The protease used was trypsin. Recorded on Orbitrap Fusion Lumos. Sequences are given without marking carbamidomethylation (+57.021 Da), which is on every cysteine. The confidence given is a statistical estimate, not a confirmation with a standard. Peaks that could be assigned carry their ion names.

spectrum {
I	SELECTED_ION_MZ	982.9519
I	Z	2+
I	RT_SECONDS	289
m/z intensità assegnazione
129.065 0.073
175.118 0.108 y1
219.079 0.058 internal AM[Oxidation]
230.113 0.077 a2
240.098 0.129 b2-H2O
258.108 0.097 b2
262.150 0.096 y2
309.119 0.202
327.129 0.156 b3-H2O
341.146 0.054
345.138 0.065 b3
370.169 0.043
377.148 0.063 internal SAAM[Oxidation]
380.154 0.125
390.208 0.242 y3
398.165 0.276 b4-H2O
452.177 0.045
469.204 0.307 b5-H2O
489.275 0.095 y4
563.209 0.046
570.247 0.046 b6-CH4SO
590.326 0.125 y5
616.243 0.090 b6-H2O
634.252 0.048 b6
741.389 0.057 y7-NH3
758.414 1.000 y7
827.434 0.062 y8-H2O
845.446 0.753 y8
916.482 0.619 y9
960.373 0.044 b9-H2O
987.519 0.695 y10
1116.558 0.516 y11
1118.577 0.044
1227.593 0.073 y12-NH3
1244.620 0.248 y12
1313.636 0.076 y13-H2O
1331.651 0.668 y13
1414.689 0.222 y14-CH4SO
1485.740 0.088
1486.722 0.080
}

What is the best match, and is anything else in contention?
EQSAAM[Oxidation]SQEAASPATVQSR - near certain, 99%

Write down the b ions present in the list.
b2, b3 and b6.

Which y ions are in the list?
y1, y2, y3, y4, y5, y7, y8, y9, y10, y11, y12 and y13.

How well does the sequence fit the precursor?
Error in ppm: -0.7 (calculated m/z 982.9525).